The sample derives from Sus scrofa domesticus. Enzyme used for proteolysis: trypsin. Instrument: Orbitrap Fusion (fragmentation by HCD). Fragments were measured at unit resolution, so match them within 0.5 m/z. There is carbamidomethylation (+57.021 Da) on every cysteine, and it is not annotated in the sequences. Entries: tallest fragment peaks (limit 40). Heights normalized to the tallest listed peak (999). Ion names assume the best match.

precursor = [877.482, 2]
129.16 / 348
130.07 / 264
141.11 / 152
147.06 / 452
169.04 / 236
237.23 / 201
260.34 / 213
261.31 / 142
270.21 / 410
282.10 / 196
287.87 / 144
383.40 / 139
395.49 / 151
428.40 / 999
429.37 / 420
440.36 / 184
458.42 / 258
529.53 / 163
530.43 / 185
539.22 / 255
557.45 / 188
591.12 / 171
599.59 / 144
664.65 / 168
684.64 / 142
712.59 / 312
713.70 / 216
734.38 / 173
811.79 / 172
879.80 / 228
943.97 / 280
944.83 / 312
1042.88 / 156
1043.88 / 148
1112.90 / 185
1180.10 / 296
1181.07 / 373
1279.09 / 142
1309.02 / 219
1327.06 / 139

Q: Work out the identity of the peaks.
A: {"y1-H2O": 129.16, "y1 or a2": 147.06, "y2 or a3": 260.34, "b3-H2O": 270.21, "y4": 428.40, "b5-H2O": 458.42, "y5": 529.53, "b6-H2O": 557.45, "a7": 684.64, "b7": 712.59, "y13++": 734.38, "b8 or y7-NH3": 811.79, "y8": 943.97, "y9": 1042.88, "b10": 1112.90, "y10": 1180.10, "y11": 1279.09, "b12": 1327.06}

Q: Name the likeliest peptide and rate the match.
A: SSISTVHVDWLTPAIK 99%

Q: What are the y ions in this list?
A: y4, y5, y8, y9, y10, y11 and y13.

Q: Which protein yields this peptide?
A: Claudin 23 (CLDN23, A0A4X1TR86), residues 203 to 218.